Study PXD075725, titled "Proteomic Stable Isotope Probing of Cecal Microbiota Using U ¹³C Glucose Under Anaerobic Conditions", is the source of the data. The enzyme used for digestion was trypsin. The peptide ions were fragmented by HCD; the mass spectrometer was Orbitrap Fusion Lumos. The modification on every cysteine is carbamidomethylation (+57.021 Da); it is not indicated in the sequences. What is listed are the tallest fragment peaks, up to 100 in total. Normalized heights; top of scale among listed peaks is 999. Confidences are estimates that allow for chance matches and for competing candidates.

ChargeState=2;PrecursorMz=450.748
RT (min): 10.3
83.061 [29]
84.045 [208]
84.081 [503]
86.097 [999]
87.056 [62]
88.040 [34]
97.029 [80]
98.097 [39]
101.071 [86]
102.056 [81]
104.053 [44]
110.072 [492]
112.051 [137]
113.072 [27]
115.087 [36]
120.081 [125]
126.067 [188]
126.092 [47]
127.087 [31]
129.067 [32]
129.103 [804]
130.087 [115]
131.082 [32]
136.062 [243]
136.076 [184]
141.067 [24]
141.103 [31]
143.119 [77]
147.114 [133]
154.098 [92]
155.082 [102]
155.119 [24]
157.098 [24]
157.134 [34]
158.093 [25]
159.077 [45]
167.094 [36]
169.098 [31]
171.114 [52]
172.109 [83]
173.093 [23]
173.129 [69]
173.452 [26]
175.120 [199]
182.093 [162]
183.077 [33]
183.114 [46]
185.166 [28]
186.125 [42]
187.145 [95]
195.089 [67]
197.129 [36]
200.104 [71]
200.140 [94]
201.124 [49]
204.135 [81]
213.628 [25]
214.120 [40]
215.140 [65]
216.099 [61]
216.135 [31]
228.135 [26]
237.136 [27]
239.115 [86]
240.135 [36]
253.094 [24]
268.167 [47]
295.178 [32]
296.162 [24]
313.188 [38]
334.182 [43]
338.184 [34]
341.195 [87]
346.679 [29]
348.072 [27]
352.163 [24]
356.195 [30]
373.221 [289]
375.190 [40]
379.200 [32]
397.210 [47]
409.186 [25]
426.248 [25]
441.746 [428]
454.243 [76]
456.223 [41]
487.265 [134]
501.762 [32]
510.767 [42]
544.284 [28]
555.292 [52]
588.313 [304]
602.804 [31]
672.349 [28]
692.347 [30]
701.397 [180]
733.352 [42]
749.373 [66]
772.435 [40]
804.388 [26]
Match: QAITNPTR
Match probability: 99%
PTMs: none
Formula: C37H65N13O13
Calculated monoisotopic mass: 899.4825 Da
Share of listed intensity explained: 37%
Neutral mass: 899.481 Da
Order taken from the database: P6-T7
Explained peaks:
175.12 y1
373.22 y3
487.27 y4
588.31 y5
701.40 y6
772.44 y7
200.10 b2
313.19 b3
158.09 y1-NH3
356.20 y3-NH3
182.09 b2-H2O
183.08 b2-NH3
295.18 b3-H2O
296.16 b3-NH3
397.21 b4-NH3
101.07 a1
172.11 a2
441.75 prec-H2O++
84.05 immonium Q-NH3
86.10 immonium L/I
87.06 immonium N
Probable second peptide in the scan: SKPHVNIGTIGHVDHGK (4+, m/z 449.74): y1 147.11, y2 204.14, b2 216.14, y3 341.20, y4 456.22, y5 555.29, y6 692.35, y7 749.37